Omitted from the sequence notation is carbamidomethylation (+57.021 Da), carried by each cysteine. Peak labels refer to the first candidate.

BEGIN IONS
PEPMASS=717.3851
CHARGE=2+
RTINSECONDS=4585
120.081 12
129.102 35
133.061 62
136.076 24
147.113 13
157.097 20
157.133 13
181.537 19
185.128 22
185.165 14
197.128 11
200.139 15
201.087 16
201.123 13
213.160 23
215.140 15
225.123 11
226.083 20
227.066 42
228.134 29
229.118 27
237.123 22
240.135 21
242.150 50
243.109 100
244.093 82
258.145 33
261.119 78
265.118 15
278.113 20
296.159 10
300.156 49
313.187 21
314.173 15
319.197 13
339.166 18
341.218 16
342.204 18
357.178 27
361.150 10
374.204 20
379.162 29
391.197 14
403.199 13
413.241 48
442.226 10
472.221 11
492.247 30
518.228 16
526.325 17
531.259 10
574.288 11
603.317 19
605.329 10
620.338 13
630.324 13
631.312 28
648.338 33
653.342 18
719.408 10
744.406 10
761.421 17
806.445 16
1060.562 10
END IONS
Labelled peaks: {"133.061": "y1 +N", "261.119": "y2 +Q", "374.204": "y3 +L", "574.288": "y5 +EA", "157.097": "b2 +GV", "258.145": "b3 +T", "648.338": "b6 +YNI", "761.421": "b7 +I", "1060.562": "b10 +VEA", "243.109": "y2-H2O", "244.093": "y2-NH3", "357.178": "y3-NH3", "240.135": "b3-H2O", "403.199": "b4-H2O", "518.228": "b5-NH3", "630.324": "b6-H2O", "631.312": "b6-NH3", "129.102": "a2", "620.338": "a6", "296.159": "int EAL-H2O", "300.156": "int VEA", "313.187": "int ALQ", "314.173": "int EAL", "341.218": "int NII", "342.204": "int IVE", "361.150": "int TYN-H2O", "379.162": "int TYN", "391.197": "int YNI", "413.241": "int IVEA", "492.247": "int TYNI", "136.076": "imm. Y"}
Peptide call: GVTYNIIVEALQN
Estimated probability: 99%
Molecular formula: C64H104N16O21 | Monoisotopic mass: 1432.7562 Da | Matched intensity: 61% | Taxon: Mus musculus | Specificity: one end was not made by the enzyme

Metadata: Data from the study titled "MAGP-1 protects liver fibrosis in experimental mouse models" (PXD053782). The sample was sourced from Mus musculus. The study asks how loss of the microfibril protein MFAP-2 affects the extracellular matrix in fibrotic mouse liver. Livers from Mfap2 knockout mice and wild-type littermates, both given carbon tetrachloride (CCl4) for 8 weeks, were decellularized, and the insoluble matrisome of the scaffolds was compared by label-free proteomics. The sample: material: liver extracellular matrix scaffold; genotype: wild type (Mfap2+/+ littermate); treatment: carbon tetrachloride (CCl4) injection; time: 8 weeks of CCl4; extract: decellularized insoluble matrix, in-solution digest. Protease: trypsin. The instrument in this experiment was LTQ Orbitrap Elite; ions were fragmented by HCD.